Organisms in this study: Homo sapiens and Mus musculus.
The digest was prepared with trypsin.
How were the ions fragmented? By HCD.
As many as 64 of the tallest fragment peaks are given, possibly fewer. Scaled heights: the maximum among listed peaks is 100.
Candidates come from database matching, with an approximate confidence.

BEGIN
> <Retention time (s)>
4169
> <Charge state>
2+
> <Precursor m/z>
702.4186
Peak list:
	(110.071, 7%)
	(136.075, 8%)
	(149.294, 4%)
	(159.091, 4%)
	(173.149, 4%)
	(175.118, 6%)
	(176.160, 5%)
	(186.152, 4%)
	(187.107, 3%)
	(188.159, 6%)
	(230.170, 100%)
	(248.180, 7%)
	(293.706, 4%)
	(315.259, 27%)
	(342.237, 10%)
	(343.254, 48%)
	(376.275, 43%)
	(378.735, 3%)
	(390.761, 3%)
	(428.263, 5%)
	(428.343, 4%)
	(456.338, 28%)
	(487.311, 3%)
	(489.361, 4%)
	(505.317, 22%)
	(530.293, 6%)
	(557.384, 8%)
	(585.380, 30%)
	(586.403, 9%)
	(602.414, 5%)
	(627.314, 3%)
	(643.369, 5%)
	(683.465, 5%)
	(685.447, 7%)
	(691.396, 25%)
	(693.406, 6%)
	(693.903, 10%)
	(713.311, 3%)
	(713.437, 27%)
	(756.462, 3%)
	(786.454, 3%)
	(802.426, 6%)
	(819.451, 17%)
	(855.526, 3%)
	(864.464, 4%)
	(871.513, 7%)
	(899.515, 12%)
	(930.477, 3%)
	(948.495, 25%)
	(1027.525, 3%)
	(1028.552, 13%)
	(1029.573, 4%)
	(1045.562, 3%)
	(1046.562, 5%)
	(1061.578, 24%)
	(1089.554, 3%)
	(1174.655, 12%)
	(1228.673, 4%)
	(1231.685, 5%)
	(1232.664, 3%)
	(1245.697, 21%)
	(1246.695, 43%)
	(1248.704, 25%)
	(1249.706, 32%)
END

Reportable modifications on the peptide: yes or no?
Yes. Reportable: a TMT 6/10/11-plex tag on the N-terminus and a TMT 6/10/11-plex tag on K7.

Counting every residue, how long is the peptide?
Residues: 7.

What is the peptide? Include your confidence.
(tmt)-LLEQWEK(tmt), probability 0.99

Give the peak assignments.
- 159.091: immonium W
- 230.170: whole tag
- 315.259: a1+
- 343.254: b1+
- 376.275: y1+
- 428.343: a2+
- 456.338: b2+
- 487.311: y2-H2O+
- 505.317: y2+
- 557.384: a3+
- 585.380: b3+
- 685.447: a4+
- 691.396: y3+
- 693.406: precursor-H2O++
- 693.903: precursor-NH3++
- 713.437: b4+
- 802.426: y4-NH3+
- 819.451: y4+
- 899.515: b5+
- 930.477: y5-H2O+
- 948.495: y5+
- 1028.552: b6+
- 1061.578: y6+

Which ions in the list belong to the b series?
b1, b2, b3, b4, b5 and b6.